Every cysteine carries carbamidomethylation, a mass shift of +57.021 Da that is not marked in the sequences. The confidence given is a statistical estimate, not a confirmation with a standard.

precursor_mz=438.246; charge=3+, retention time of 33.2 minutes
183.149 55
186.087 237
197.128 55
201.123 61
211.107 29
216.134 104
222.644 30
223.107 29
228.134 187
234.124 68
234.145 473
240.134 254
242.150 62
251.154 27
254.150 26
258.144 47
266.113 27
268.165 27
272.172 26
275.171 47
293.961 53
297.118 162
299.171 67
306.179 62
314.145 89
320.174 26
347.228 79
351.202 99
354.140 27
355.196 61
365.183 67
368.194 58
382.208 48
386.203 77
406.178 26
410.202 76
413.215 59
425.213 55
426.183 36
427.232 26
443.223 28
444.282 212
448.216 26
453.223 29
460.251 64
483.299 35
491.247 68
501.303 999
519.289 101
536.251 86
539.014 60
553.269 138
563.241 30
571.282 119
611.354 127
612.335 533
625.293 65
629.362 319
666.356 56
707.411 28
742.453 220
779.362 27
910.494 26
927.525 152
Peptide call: GTVQGQLQGPISK
Probability: 0.99
Chemical formula: C56H97N17O19
Calculated mass: 1311.7147 Da
Matched intensity: 74%
Cleavages seen: 9 of 12
Source protein: Acylphosphatase-1 (ACYP1, P07311)
Residues: 46-58
Species: Homo sapiens
Observed mass: 1311.716 Da
Order taken from the database: G1-V3, S12-K13
Explained peaks: int QG 186.087 | int TV 201.123 | y2-H2O 216.134 | y4^2 222.644 | int VQ 228.134 | y2 234.145 | b3-H2O 240.134 | y5-H2O^2 242.150 | y5^2 251.154 | b3 258.144 | int GPI 268.165 | int GQL 299.171 | y6-H2O^2 306.179 | int QGQ 314.145 | y3 347.228 | int GPIS 355.196 | b4-H2O 368.194 | b4 386.203 | int VQGQ 413.215 | b5-H2O 425.213 | int QGQL 427.232 | b5 443.223 | y4 444.282 | y5 501.303 | y10-H2O^2 519.289 | b6-H2O 553.269 | b6 571.282 | y6-H2O 611.354 | y6-NH3 612.335 | y6 629.362 | b7-H2O 666.356 | y9-NH3 910.494 | y9 927.525

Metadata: The sample analysed here came from Homo sapiens. Sample conditions: material: exosomes (extracellular vesicles) from AML blasts; clinical group: acute myeloid leukemia; method: LC-MS/MS, Q Exactive. Digestion: trypsin. The peptide ions were fragmented by HCD.